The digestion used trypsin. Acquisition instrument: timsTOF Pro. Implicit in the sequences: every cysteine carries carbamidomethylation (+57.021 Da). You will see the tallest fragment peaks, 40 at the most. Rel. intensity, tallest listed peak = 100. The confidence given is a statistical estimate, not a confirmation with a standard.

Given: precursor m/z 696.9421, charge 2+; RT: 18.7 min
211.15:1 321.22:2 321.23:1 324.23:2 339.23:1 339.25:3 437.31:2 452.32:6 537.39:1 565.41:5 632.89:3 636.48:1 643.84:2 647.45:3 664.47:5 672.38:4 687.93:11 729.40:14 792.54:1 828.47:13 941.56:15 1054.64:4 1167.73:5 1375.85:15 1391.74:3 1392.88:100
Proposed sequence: KPLIIVGANQLAR - 0.99
PTMs: none | Elemental formula: C63H113N19O16 | Mass error: +6.0 ppm | Share of listed intensity explained: 88% | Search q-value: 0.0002
Matched peaks: 672.38 [y6] | 729.40 [y7] | 828.47 [y8] | 941.56 [y9] | 1054.64 [y10] | 1167.73 [y11] | 632.89 [y12^2+] | 452.32 [b4] | 565.41 [b5] | 664.47 [b6] | 792.54 [b8] | 321.23 [b3-18] | 647.45 [b6-17] | 324.23 [b6-17^2+] | 636.48 [a6] | 687.93 [p-18^2+] | 1392.88 [p] | 437.31 [internal PLII]